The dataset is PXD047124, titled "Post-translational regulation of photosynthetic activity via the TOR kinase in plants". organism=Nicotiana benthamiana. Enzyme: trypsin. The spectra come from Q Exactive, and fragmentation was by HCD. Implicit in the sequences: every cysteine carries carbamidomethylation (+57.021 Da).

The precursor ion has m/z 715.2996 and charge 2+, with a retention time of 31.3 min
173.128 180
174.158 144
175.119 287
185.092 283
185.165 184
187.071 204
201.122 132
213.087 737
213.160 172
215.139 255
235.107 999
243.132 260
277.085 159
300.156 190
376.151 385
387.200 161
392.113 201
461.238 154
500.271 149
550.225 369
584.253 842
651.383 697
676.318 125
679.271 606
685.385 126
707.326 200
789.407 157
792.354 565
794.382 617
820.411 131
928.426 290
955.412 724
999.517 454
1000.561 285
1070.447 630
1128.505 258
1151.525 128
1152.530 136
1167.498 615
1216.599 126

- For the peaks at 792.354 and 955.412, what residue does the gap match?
  The gap equals 163.058 and corresponds to tyrosine (Y), which has a residue mass of 163.063.

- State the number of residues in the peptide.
  11 amino acid residues.

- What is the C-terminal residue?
  K (lysine).

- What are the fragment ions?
  235.11 -> a2, 584.25 -> y9^2+, 213.09 -> int(PD), 955.41 -> y7, 1070.45 -> y8, 1167.50 -> y9, 679.27 -> y5, 792.35 -> y6, 376.15 -> int(PDY), 550.23 -> y4, 185.09 -> int(PD-CO), 243.13 -> int(IE), 215.14 -> int(IE-CO)

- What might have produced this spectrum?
  - DFPDYIECQDK, 99%